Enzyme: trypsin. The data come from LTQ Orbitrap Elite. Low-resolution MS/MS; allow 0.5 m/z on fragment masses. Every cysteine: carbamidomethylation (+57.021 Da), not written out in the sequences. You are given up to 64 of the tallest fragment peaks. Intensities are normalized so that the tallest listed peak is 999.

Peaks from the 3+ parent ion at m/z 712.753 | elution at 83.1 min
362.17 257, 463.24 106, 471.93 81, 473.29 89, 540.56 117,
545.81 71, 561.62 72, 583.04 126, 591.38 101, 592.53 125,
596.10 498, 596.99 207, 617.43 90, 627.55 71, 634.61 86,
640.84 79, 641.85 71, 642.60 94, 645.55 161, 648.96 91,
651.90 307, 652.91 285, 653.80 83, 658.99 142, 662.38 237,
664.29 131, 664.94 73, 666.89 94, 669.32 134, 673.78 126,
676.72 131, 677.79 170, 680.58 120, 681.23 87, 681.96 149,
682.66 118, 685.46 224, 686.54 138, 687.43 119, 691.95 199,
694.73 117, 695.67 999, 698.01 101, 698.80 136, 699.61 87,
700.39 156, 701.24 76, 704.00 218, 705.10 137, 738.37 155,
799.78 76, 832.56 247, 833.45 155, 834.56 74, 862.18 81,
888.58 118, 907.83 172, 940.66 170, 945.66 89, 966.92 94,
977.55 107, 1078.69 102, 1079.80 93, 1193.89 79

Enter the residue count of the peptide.
Its length is 21 residues.

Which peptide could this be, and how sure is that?
1. AIPLLLEGRDLIGLAQTGTGK, almost certain

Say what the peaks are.
362.17: y(4)
463.24: y(5)
591.38: y(6)
662.38: y(7)
832.56: y(9)
473.29: y(10)^2+
1078.69: b(10)
596.10: b(11)^2+
738.37: b(14)^2+
945.66: y(10) or b(9)-H2O
833.45: y(9) iso1

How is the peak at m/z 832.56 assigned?
The signal at m/z 832.56 corresponds to y(9), namely the last 9 residues (GLAQTGTGK), charge 1+.